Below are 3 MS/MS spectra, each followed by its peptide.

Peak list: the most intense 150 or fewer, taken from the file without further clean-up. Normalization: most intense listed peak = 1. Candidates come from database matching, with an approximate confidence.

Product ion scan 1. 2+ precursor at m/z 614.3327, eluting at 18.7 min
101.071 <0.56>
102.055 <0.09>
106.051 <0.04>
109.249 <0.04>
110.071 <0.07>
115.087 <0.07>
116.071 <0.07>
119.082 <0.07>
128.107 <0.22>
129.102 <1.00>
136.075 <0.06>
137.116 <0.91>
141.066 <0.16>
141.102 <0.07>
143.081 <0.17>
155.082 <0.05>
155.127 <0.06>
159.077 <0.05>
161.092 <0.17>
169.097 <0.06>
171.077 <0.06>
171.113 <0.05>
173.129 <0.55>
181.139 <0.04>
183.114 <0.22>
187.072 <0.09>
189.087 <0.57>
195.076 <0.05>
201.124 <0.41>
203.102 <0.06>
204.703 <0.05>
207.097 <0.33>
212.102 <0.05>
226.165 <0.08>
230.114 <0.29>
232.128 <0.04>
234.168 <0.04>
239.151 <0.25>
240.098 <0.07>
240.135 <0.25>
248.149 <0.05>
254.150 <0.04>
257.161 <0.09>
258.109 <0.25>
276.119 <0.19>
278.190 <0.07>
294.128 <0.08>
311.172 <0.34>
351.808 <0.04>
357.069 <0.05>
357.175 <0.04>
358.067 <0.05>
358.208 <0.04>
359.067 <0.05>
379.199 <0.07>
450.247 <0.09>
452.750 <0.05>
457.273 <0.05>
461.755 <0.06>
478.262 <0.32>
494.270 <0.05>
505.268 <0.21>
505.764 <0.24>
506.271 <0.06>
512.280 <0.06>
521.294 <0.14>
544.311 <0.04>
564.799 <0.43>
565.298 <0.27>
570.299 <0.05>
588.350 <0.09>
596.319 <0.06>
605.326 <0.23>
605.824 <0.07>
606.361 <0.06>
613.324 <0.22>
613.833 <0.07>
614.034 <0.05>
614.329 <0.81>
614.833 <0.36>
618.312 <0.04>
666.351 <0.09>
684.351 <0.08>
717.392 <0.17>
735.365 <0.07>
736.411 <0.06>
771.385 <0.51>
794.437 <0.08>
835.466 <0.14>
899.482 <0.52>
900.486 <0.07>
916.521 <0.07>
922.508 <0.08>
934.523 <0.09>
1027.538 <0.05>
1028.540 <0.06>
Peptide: VTQKSYKVSTS
Confidence: almost certain, 99%
From protein: Keratin, type II cytoskeletal 8 (KRT8, P05787) | Location: 5-15 | Protein's organism: Homo sapiens | Observed mass: 1226.651 Da
Fragment matches: 106.05 -> y1, 207.10 -> y2, 294.13 -> y3, 521.29 -> y5, 684.35 -> y6, 771.39 -> y7, 899.48 -> y8, 450.25 -> y8^2, 1027.54 -> y9, 564.80 -> y10^2, 201.12 -> b2, 457.27 -> b4, 544.31 -> b5, 835.47 -> b7, 934.52 -> b8, 189.09 -> y2-18, 276.12 -> y3-18, 666.35 -> y6-18, 505.27 -> y9-18^2, 505.76 -> y9-17^2, 183.11 -> b2-18, 311.17 -> b3-18, 916.52 -> b8-18, 173.13 -> a2, 605.33 -> precursor-18^2, 614.33 -> precursor^2, 212.10 -> internal TQ-18, 230.11 -> internal TQ, 257.16 -> internal QK, 358.21 -> internal TQK, 379.20 -> internal KSY, 478.26 -> internal SYKV, 101.07 -> immonium Q, 136.08 -> immonium Y, 565.30 -> y10^2 iso1, 605.82 -> precursor-18^2 iso1, 614.83 -> precursor^2 iso1, 900.49 -> y8 iso1, 1028.54 -> y9 iso1

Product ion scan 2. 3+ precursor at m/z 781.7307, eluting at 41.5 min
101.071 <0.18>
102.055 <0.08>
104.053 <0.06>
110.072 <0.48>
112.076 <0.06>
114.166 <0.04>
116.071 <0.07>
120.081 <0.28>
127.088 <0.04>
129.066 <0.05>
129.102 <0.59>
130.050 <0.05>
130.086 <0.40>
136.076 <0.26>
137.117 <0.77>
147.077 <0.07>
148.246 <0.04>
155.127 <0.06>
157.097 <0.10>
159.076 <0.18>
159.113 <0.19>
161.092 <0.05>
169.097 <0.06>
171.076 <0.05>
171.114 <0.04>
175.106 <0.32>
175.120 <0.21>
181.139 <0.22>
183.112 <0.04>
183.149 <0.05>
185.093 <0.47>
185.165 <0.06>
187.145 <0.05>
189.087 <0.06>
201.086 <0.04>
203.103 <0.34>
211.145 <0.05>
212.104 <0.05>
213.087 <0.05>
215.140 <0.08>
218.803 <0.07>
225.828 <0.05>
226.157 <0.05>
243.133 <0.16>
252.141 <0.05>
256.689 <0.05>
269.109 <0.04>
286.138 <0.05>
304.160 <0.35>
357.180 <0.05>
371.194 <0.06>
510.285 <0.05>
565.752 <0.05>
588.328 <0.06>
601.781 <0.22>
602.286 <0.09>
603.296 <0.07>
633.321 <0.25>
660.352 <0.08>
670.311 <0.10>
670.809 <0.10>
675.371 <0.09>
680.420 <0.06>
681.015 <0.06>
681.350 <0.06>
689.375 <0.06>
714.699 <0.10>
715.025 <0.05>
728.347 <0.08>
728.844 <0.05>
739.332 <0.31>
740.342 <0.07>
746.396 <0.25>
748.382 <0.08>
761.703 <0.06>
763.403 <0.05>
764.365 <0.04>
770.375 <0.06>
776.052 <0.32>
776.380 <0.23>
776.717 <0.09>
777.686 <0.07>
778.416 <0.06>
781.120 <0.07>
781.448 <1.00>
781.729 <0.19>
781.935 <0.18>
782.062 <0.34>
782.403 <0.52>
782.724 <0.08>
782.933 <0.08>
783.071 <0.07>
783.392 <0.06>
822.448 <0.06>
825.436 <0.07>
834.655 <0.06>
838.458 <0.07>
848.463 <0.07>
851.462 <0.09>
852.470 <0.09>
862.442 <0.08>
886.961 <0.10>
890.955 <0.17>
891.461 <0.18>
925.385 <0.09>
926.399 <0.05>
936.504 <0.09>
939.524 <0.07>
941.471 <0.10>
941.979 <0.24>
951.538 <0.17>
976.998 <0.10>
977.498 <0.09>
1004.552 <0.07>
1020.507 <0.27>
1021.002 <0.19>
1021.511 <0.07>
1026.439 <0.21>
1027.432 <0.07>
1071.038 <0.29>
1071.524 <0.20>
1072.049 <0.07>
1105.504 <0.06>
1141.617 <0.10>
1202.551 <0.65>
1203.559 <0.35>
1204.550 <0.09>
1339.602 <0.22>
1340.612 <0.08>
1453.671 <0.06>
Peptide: TTTSATSKLIHPDEDISLEER
Confidence: almost certain, 99%
From protein: BUB3-interacting and GLEBS motif-containing protein ZNF207 (ZNF207, O43670) | Location: 355-375 | Protein's organism: Homo sapiens | Observed mass: 2342.170 Da
Fragment matches: 175.12 -> y1, 304.16 -> y2, 633.32 -> y5, 746.40 -> y6, 1105.50 -> y9, 1202.55 -> y10, 601.78 -> y10^2, 1339.60 -> y11, 670.31 -> y11^2, 783.39 -> y13^2, 890.96 -> y15^2, 941.47 -> y16^2, 977.00 -> y17^2, 1071.04 -> y19^2, 203.10 -> b2, 1004.55 -> b10, 1141.62 -> b11, 1020.51 -> b19^2, 185.09 -> b2-18, 286.14 -> b3-18, 175.11 -> a2, 776.05 -> precursor-17^3, 781.73 -> precursor^3, 102.06 -> immonium E, 110.07 -> immonium H, 602.29 -> y10^2 iso1, 670.81 -> y11^2 iso1, 776.38 -> precursor-17^3 iso1, 776.72 -> precursor-17^3 iso2, 782.06 -> precursor^3 iso1, 782.40 -> precursor^3 iso2, 891.46 -> y15^2 iso1, 977.50 -> y17^2 iso1, 1021.00 -> b19^2 iso1, 1021.51 -> b19^2 iso2, 1203.56 -> y10 iso1, 1340.61 -> y11 iso1

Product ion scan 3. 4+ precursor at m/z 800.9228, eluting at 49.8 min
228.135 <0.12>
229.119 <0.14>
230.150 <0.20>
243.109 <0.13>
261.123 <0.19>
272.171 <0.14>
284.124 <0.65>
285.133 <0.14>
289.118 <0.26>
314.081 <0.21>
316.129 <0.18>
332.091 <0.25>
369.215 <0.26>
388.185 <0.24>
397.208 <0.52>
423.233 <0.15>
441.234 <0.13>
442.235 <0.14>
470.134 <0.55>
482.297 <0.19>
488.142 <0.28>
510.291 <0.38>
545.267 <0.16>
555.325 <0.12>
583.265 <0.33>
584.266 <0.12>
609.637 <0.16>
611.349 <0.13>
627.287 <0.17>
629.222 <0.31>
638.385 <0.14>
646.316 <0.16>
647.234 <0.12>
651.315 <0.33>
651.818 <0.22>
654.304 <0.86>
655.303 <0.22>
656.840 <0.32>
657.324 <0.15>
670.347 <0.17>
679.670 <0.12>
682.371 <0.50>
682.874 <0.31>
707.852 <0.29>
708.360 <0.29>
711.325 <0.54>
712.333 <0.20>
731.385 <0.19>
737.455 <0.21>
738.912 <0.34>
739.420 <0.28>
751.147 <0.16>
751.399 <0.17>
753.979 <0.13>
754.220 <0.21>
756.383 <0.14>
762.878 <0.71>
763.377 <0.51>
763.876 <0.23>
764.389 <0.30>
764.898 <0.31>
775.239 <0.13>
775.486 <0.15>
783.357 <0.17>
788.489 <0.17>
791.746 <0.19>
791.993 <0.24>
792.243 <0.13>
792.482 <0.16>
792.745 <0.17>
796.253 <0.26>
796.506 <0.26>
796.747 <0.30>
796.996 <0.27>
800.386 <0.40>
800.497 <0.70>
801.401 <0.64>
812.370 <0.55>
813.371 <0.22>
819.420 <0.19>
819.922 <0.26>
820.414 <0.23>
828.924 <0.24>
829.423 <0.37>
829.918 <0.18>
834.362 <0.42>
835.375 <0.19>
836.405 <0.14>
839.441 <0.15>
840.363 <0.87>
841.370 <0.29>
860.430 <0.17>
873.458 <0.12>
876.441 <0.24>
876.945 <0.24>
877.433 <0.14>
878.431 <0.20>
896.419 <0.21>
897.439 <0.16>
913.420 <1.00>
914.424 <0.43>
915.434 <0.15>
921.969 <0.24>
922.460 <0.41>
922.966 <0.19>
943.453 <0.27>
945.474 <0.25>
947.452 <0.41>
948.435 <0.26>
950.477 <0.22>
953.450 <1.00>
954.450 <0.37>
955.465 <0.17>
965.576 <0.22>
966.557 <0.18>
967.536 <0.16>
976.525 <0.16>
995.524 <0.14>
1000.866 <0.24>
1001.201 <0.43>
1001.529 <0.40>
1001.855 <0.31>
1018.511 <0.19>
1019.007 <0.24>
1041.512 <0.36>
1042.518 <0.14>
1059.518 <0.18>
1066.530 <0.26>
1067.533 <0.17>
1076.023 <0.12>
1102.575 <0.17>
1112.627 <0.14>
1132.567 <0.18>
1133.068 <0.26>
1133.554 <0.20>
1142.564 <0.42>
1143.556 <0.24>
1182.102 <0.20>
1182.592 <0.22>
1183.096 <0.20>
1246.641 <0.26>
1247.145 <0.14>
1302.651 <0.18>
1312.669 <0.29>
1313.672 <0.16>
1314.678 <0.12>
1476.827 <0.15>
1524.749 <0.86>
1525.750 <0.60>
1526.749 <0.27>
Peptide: AQPADLLKVLDFHNLPDGITKTTGFC[Carbamidomethyl]ATR with an M+1 precursor
Confidence: highly likely, 90%
From protein: Collagen alpha-1(V) chain (COL5A1, P20908) | Location: 37-65 | Protein's organism: Homo sapiens | Observed mass: 3199.662 Da (M+1 peak)
Fragment matches: 654.30 -> y5, 711.33 -> y6, 812.37 -> y7, 913.42 -> y8, 1041.51 -> y9, 1142.56 -> y10, 1312.67 -> y12, 656.84 -> y12^2, 1524.75 -> y14, 762.88 -> y14^2, 819.42 -> y15^2, 876.44 -> y16^2, 1018.51 -> y18^2, 1076.02 -> y19^2, 1132.57 -> y20^2, 1182.10 -> y21^2, 1000.87 -> y27^3, 284.12 -> internal PAD, 397.21 -> internal PADL, 510.29 -> internal PADLL, 638.39 -> internal PADLLK, 655.30 -> y5 iso1, 712.33 -> y6 iso1, 763.38 -> y14^2 iso1, 763.88 -> y14^2 iso2, 813.37 -> y7 iso1, 819.92 -> y15^2 iso1, 876.95 -> y16^2 iso1, 914.42 -> y8 iso1, 915.43 -> y8 iso2, 1001.20 -> y27^3 iso1, 1001.53 -> y27^3 iso2, 1001.86 -> y27^3 iso3, 1019.01 -> y18^2 iso1, 1042.52 -> y9 iso1, 1133.07 -> y20^2 iso1, 1313.67 -> y12 iso1, 1314.68 -> y12 iso2, 1525.75 -> y14 iso1, 1526.75 -> y14 iso2

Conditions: Sample origin: Homo sapiens. Peptides were fragmented with HCD.